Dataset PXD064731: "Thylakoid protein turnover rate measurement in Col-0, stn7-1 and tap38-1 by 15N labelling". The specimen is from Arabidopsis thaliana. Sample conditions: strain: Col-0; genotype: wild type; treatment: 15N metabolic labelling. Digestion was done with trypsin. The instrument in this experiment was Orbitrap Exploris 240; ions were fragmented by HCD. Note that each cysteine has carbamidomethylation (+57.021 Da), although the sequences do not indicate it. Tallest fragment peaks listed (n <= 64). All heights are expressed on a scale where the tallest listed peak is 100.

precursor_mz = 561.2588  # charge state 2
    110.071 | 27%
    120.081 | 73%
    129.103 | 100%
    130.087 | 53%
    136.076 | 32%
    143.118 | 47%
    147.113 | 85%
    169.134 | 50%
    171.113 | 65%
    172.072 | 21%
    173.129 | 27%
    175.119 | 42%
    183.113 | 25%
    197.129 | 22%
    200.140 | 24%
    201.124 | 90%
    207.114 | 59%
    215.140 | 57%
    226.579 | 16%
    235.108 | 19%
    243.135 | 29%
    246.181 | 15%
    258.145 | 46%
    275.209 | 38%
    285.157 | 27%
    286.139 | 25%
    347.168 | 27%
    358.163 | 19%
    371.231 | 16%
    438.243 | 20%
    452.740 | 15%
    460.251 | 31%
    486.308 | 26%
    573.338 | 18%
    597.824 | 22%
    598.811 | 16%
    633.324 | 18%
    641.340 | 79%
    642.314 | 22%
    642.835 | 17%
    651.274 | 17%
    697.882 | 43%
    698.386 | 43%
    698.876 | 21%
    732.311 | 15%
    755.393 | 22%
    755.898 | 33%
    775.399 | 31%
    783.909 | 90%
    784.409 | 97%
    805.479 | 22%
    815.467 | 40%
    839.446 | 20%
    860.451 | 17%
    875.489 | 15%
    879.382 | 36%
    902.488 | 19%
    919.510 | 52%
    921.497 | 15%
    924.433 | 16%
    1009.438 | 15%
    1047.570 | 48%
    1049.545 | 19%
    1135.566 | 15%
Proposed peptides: {"LEDLACMNR": "probable, 90%"}
Modified residues: only the fixed ones | Monoisotopic mass: 1120.5005 Da | Mass error: +2.3 ppm | Intensity explained: 9% | Bond coverage: 4 of 8 | Residues the ladder does not order: L1-E2, A5-N8
Peak annotations: 175.119 y1; 215.140 a2; 243.135 b2; 358.163 b3; 651.274 y5; 879.382 y7